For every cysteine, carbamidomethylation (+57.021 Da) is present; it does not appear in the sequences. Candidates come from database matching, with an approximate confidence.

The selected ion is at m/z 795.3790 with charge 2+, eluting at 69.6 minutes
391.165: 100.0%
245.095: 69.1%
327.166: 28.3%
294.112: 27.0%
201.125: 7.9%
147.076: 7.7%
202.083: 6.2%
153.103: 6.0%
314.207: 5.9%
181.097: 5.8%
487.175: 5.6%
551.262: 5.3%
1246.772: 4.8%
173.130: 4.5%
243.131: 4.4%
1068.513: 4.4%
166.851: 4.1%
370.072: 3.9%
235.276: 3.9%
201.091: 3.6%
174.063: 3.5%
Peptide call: SLLSNVEGDNAVPM[Oxidation]Q
Confidence: 75%
Labelled peaks:
y1 147.076
y2 294.112
y3 391.165
b2 201.125
b3 314.207
y3-CH4SO 327.166
a2 173.130
internal-SN 202.083
internal-PM[Oxidation] 245.095

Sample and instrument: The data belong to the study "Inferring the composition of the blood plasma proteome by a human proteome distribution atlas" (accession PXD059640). The material is from Homo sapiens. Protease for the digest: trypsin. These are HCD spectra acquired on Q Exactive.